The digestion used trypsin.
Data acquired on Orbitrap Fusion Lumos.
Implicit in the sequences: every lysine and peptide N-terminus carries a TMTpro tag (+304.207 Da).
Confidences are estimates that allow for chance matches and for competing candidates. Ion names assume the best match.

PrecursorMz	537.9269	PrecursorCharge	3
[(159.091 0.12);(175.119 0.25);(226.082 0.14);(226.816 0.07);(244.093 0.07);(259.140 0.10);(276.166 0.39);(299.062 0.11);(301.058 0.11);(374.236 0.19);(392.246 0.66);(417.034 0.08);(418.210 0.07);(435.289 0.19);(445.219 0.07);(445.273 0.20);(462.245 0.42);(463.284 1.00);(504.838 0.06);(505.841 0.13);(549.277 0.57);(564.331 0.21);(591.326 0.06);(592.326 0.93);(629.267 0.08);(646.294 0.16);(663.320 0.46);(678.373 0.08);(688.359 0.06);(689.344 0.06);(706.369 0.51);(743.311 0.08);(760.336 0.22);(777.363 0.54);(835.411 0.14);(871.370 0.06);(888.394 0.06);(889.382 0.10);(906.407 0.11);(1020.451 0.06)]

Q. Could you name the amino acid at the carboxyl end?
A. Arginine, written R.

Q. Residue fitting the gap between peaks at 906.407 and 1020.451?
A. Observed 114.044, residue mass 114.043, matched to asparagine (N).

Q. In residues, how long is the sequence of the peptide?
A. It has 11 residues.

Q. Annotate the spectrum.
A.
imm W	159.091
y1	175.119
internal-EN-H2O	226.082
internal-EN	244.093
y2-NH3	259.140
y2	276.166
b1	392.246
a2	435.289
y3-NH3	445.219
b2-H2O	445.273
y3	462.245
b2	463.284
y4	549.277
a3	564.331
b3	592.326
y5-NH3	646.294
y5	663.320
a4	678.373
b4-H2O	688.359
b4-NH3	689.344
b4	706.369
y6-NH3	760.336
y6	777.363
b5	835.411
y7-H2O	888.394
y7-NH3	889.382
y7	906.407
y8	1020.451

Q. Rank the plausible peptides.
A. SAENENNSWTR (99%)

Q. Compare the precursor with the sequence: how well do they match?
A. Using the theoretical m/z of 537.9276, one obtains an error of -1.3 ppm.

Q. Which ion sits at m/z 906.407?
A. m/z 906.407 = y7; the last 7 residues (ENNSWTR), charge 1+.

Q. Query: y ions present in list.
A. y1, y2, y3, y4, y5, y6, y7 and y8.